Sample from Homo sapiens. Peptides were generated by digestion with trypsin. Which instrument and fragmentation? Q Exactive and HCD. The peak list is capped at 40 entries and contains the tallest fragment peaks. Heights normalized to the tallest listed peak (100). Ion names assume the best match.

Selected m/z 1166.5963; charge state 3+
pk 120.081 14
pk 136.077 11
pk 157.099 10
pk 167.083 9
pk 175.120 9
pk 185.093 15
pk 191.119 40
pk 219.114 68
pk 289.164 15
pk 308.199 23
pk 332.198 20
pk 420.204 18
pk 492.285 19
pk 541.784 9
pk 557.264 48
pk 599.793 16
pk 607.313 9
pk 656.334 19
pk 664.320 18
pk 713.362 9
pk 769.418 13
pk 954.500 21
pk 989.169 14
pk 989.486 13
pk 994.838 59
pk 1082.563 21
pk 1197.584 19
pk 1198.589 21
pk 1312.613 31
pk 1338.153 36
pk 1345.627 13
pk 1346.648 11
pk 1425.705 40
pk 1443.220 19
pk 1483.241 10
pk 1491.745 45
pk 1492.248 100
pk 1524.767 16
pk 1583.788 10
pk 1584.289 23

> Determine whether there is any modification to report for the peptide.
No, none to report.

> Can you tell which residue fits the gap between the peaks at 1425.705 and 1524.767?
The gap amounts to 99.062; the matching residue is valine (V) at residue mass 99.068.

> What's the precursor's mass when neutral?
M = (m/z − 1.00728) × 3 = 3496.767 Da.

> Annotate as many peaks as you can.
imm. F 120.081, imm. Y 136.077, internal-PS-CO 157.099, internal-PS-H2O 167.083, y_1 175.120, internal-PS 185.093, a_2 191.119, b_2 219.114, y_2 289.164, internal-PPL 308.199, b_3 332.198, y_3 420.204, internal-PSPPL 492.285, y_9++ 541.784, y_4 557.264, internal-PPLPSD 607.313, y_5 656.334, y_6 769.418, y_8 954.500, y_9 1082.563, y_10 1197.584, y_10 iso1 1198.589, y_11 1312.613, y_23++ 1338.153, y_12 1425.705, y_25++ 1443.220, y_26-NH3++ 1483.241, y_26++ 1491.745, y_26++ iso1 1492.248, y_13 1524.767, y_28++ 1583.788, y_28++ iso1 1584.289

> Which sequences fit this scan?
  AFLPSPPLPSDMLTYTELVLDDQGQLVHMNR, probability 0.99

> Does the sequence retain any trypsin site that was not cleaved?
Missed cleavages: none.

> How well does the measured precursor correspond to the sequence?
Referenced to the computed m/z of 1166.5863, the error is +8.6 ppm.

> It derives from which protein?
Acetyl-CoA carboxylase 1 (ACACA, Q13085), residues 1620 to 1650.